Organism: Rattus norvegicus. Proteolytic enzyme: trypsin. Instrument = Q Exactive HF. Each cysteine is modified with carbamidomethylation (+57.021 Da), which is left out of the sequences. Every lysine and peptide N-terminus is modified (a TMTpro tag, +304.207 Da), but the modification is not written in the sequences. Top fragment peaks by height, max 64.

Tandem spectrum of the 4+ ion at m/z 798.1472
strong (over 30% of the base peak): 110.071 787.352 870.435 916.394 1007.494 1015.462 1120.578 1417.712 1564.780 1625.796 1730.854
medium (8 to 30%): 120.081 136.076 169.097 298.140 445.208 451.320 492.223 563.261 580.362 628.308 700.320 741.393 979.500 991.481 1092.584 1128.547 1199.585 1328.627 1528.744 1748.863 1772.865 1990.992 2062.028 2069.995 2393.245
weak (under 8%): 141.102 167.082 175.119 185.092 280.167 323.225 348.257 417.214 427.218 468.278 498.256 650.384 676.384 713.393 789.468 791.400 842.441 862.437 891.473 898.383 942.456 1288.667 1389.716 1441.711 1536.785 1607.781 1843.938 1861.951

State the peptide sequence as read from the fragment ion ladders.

The precursor at m/z 798.1472 with charge 4+ has a neutral mass of 3188.560 Da.

y fragments, read from the C-terminus, starting with one water and one proton (19.018):
y1 175.119: +156.101 = R
y? 492.223: +317.104 = maybe M + W; order not shown
y? 563.261: +71.038 = A
y? 700.320: +137.059 = H
y? 787.352: +87.032 = S
y? 916.394: +129.042 = E
y? 1015.462: +99.068 = V
y? 1128.547: +113.085 = L/I
y? 1199.585: +71.038 = A
y? 1328.627: +129.042 = E
y? 1441.711: +113.084 = L/I
y? 1528.744: +87.033 = S
y? 1625.796: +97.052 = P
y? 1772.865: +147.069 = F
y? 2069.995: +297.130 = an unresolved gap
From the last y ion to the intact peptide (MH+): 1119.57 = an unresolved gap

b series from the N-terminal end, starting value H+ (1.007):
b1 468.278: +467.271 = Y with the terminal +304.21
b2 628.308: +160.030 = C(+57.02)
b3 741.393: +113.085 = L/I
b4 870.435: +129.042 = E
b5 1007.494: +137.059 = H
b6 1120.578: +113.084 = L/I
b8 1288.667: +168.089 = maybe A + P; order not shown
b9 1417.712: +129.045 = E
b10 1564.780: +147.068 = F
b12 1748.863: +184.083 = maybe P + S; order not shown
b13 1861.951: +113.088 = L/I
b14 1990.992: +129.041 = E
b15 2062.028: +71.036 = A

Sequence with mass gaps: YCLEHL[gap 168.089]EFPSLEALVESHA[gap 317.104]R. Each L may be isoleucine.

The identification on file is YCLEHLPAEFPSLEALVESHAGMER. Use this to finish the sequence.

168.089 Da is PA, whose residues add up to 168.090.
317.104 Da is GME, whose residues add up to 317.105.
Whole peptide: calculated 3188.560 Da, measured 3188.560.

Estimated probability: 99%
Peak annotations: 110.071: Imm-H, 120.081: Imm-F, 136.076: Imm-Y, 141.102: int(PA-CO), 167.082: int(PS-H2O), 169.097: int(PA), 175.119: y1, 185.092: int(PS), 298.140: int(PAE), 427.218: int(PSLE), 445.208: int(PAEF), 468.278: b1, 492.223: y4, 498.256: int(PSLEA), 563.261: y5, 628.308: b2, 700.320: y6, 713.393: a3, 741.393: b3, 787.352: y7, 842.441: a4, 870.435: b4, 898.383: y8-H2O, 916.394: y8, 942.456: y17-H2O 2+, 979.500: a5, 1007.494: b5, 1015.462: y9, 1092.584: a6, 1120.578: b6, 1128.547: y10, 1199.585: y11, 1288.667: b8, 1328.627: y12, 1389.716: a9, 1417.712: b9, 1441.711: y13, 1528.744: y14, 1536.785: a10, 1564.780: b10, 1607.781: y15-H2O, 1625.796: y15, 1730.854: b12-H2O, 1748.863: b12, 1772.865: y16, 1843.938: b13-H2O, 1861.951: b13, 1990.992: b14, 2062.028: b15, 2069.995: y19